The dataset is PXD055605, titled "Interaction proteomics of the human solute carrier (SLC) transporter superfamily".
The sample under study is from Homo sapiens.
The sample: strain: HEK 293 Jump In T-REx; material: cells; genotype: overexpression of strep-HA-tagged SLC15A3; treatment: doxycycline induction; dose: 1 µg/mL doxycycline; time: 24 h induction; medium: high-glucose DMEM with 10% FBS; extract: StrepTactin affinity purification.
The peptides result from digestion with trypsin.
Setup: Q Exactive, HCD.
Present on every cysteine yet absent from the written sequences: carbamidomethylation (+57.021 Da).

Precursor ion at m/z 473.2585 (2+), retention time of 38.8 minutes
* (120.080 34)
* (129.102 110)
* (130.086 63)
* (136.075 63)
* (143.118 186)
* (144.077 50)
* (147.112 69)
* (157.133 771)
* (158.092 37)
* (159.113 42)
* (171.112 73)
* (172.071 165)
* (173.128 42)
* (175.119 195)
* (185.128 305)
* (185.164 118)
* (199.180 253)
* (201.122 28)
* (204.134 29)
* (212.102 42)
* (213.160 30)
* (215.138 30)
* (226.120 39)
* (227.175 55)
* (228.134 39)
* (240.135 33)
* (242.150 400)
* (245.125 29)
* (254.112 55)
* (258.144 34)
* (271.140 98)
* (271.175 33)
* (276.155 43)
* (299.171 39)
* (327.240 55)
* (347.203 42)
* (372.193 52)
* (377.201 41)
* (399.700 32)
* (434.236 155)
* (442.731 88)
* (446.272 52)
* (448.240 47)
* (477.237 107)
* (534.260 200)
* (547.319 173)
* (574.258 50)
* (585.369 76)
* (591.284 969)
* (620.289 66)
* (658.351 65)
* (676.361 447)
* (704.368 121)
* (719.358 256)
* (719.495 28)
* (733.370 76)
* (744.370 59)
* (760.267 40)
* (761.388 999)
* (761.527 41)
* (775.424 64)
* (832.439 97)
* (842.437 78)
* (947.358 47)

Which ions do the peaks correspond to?
175.12 → y(1)
477.24 → y(5)
534.26 → y(6)
591.28 → y(7)
704.37 → y(8)
761.39 → y(9)
185.13 → b(2)
242.15 → b(3)
158.09 → y(1)-NH3
245.13 → y(2)-NH3
574.26 → y(7)-NH3
744.37 → y(9)-NH3
372.19 → y(9)-H2O++
157.13 → a(2)
143.12 → int. IG-CO
171.11 → int. IG
228.13 → int. GLG

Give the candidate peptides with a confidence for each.
- AIGLGGGASSR | secure
Probable co-eluting peptide: NGVELSATR [z=2] - b(2) 172.07, b(3) 271.14, y(3) 347.20, y(4) 434.24, y(5) 547.32, y(6) 676.36